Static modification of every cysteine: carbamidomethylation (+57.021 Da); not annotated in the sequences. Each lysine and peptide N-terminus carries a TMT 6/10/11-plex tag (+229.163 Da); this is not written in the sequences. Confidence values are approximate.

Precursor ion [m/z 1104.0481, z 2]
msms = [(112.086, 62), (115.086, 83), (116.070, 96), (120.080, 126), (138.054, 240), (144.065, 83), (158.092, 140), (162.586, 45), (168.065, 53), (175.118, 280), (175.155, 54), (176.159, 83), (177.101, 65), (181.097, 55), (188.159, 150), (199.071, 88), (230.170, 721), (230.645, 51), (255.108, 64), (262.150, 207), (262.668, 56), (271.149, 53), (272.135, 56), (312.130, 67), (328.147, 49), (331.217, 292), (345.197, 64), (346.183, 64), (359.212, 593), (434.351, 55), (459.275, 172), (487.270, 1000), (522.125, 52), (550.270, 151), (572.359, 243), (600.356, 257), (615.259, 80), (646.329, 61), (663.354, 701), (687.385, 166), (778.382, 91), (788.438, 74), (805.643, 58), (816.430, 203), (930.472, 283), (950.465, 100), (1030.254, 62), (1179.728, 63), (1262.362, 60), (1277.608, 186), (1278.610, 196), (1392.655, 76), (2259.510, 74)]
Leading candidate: EQISENPTEATDIGFGNR
Confidence: firm
Modified residues: only the fixed ones
Elemental formula: C90[13C]4H148N25[15N]O35
Matched intensity: 75%
Species: Homo sapiens
Observed mass: 2206.082 Da
Explained peaks:
175.12  y1
346.18  y3
550.27  y5
663.35  y6
778.38  y7
950.47  y9
1277.61  y12
359.21  b1
487.27  b2
600.36  b3
687.39  b4
816.43  b5
930.47  b6
158.09  y1-NH3
271.15  y2-H2O
272.14  y2-NH3
646.33  y6-NH3
331.22  a1
459.28  a2
572.36  a3
788.44  a5
328.15  internal PTE
615.26  internal PTEATD
112.09  imm(R-NH3)
120.08  imm(F)
230.17  intact tag
1278.61  y12+i

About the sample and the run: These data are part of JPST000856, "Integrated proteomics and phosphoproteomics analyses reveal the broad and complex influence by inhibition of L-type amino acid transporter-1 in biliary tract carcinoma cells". The sample was sourced from Homo sapiens. Experimental condition: strain: KKU-100; material: biliary tract cancer cells; extract: whole proteome. Digestion: trypsin. The data come from Q Exactive.